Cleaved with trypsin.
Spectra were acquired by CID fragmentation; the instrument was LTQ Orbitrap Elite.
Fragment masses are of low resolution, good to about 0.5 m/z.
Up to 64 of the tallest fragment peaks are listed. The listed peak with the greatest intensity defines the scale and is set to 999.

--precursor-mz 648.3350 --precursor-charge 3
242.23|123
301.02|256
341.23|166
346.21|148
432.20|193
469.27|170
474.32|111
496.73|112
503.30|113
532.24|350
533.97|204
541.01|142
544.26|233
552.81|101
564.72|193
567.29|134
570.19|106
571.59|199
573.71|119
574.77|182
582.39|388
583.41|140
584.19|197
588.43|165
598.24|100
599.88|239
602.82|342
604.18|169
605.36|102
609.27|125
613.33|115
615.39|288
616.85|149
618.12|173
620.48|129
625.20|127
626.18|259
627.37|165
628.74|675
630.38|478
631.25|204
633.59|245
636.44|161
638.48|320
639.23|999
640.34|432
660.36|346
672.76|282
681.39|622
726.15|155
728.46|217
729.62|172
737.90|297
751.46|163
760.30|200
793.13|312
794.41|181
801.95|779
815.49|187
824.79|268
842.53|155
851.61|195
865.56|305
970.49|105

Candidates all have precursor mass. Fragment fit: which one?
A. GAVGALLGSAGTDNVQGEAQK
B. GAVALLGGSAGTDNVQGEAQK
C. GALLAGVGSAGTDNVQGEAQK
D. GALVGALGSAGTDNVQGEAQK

D
b and y ions that find a matching peak: 12 for A, 9 for B, 12 for C and 15 for D.

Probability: 99%
Explained peaks: 242.23 b3; 341.23 b4; 346.21 y3; 469.27 b6; 532.24 y5; 573.71 y11²⁺; 582.39 b7; 583.41 b7 iso1; 609.27 y12²⁺; 639.23 b8; 640.34 b8 iso1; 660.36 y6; 681.39 y14²⁺; 737.90 y15²⁺; 801.95 y17²⁺; 851.61 y18²⁺; 970.49 y9-H2O